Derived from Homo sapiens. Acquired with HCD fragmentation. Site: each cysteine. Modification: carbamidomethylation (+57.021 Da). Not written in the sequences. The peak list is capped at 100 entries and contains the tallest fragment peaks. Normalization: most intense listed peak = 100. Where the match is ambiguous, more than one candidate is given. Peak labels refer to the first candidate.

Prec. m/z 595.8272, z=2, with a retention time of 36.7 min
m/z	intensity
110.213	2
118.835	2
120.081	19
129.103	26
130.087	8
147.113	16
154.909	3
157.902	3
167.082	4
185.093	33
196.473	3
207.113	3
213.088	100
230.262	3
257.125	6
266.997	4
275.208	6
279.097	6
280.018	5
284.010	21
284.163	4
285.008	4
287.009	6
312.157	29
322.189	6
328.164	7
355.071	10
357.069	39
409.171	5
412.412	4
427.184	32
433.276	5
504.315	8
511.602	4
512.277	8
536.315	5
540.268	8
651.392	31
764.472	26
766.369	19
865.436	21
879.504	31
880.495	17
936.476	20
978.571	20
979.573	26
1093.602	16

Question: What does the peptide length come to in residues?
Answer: Residue count: 11.

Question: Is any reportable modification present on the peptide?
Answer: No, nothing to report.

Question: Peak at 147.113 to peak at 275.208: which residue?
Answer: The distance between the peaks is 128.095, which fits the residue mass of lysine (K), 128.095.

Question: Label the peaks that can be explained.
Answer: 147.113 (y_1 +K) | 275.208 (y_2 +K) | 433.276 (y_4 +GT) | 504.315 (y_5 +A) | 651.392 (y_6 +F) | 764.472 (y_7 +L) | 879.504 (y_8 +D) | 978.571 (y_9 +V) | 1093.602 (y_10 +D) | 213.088 (b_2 +PD) | 312.157 (b_3 +V) | 427.184 (b_4 +D) | 540.268 (b_5 +L) | 129.103 (y_1-H2O) | 130.087 (y_1-NH3) | 409.171 (b_4-H2O) | 185.093 (a_2) | 284.163 (a_3) | 512.277 (a_5) | 120.081 (immonium F)

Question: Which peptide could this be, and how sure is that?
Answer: PDVDLFAGTKK
Estimated probability: 99%
Runners-up: none close

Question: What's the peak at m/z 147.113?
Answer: You are looking at y_1 at m/z 147.113, which corresponds to the last residue (K), charge 1+.

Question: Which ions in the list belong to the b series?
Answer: b2, b3, b4 and b5.